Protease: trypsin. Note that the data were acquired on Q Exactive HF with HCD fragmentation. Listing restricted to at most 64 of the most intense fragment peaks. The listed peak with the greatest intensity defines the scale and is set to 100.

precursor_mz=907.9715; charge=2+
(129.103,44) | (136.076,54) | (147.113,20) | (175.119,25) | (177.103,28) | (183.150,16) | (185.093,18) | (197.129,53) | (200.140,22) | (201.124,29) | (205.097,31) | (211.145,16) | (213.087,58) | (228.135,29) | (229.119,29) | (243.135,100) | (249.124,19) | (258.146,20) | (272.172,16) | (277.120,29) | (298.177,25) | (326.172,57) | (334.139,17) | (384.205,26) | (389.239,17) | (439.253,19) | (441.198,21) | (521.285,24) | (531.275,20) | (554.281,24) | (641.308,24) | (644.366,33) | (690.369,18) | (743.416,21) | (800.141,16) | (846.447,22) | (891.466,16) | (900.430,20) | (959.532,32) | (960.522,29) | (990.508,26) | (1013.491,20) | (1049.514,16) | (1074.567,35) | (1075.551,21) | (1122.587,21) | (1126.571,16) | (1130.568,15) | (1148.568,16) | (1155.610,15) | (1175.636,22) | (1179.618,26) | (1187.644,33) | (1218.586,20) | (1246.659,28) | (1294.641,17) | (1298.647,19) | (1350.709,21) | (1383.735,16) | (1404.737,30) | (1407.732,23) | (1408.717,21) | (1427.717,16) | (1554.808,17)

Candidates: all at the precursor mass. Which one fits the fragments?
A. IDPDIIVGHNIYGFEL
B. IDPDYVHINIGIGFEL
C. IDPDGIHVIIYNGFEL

Which one? A, IDPDIIVGHNIYGFEL.

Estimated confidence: 99%
Peaks accounted for: y9 1049.514 | y10 1148.568 | b2 229.119 | b3 326.172 | b4 441.198 | b5 554.281 | b9 960.522 | b10 1074.567 | b11 1187.644 | b12 1350.709 | b13 1407.732 | b14 1554.808 | y2-H2O 243.135 | y10-H2O 1130.568 | a2 201.124 | a3 298.177 | GFE internal 334.139 | PDII internal 439.253 | imm Y 136.076